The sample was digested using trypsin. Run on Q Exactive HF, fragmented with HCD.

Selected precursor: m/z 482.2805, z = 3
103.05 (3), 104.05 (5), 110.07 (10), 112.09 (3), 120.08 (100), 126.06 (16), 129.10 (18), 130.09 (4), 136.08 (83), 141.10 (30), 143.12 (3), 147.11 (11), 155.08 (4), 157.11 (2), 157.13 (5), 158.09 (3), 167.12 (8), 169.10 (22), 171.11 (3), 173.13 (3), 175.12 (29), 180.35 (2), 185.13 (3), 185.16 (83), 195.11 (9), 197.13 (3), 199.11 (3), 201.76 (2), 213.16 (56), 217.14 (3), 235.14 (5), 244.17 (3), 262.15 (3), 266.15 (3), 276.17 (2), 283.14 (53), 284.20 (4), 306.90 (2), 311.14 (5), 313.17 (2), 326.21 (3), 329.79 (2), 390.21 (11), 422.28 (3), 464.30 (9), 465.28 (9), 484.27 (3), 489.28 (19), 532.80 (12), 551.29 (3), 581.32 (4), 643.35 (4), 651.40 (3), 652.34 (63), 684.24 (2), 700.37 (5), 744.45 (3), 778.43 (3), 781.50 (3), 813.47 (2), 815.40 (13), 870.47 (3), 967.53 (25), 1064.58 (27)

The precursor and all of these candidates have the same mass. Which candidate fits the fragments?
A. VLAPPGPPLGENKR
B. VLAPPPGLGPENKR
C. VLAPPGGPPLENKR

Select B (VLAPPPGLGPENKR). Match counts for b and y ions: 9 for A, 12 for B and 8 for C.

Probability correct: 99%
Annotation: 175.12 is y1, 643.35 is y5, 700.37 is y6, 813.47 is y7, 870.47 is y8, 967.53 is y9, 484.27 is y9²⁺, 1064.58 is y10, 532.80 is y10²⁺, 581.32 is y11²⁺, 213.16 is b2, 284.20 is b3, 157.11 is y1-H2O, 158.09 is y1-NH3, 313.17 is y5-H2O²⁺, 185.16 is a2, 266.15 is internal-APP, 112.09 is imm. R-NH3